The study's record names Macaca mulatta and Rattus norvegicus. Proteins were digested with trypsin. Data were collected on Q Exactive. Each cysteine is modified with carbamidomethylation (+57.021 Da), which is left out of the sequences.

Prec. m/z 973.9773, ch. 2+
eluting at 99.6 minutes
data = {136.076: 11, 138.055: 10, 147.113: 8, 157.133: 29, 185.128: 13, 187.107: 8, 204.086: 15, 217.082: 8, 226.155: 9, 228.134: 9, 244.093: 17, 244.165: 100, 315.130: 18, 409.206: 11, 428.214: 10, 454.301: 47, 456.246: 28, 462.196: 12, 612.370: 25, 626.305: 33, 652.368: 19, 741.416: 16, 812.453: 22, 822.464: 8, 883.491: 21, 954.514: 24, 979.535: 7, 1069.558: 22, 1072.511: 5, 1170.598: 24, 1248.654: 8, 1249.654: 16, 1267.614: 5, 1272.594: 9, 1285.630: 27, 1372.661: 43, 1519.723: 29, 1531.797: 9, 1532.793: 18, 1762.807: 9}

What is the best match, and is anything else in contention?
{"AIGGEFSDTDAAAEGTPLPK": "90%"}

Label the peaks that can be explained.
147.113 (y1); 157.133 (a2); 185.128 (b2); 217.082 (int. DT); 226.155 (y2-H2O); 228.134 (int. IGG); 244.093 (int. GGE); 244.165 (y2); 428.214 (b5); 454.301 (y4); 612.370 (y6); 741.416 (y7); 812.453 (y8); 883.491 (y9); 1069.558 (y11); 1170.598 (y12); 1267.614 (y13-H2O); 1285.630 (y13); 1372.661 (y14); 1519.723 (y15); 1762.807 (y18)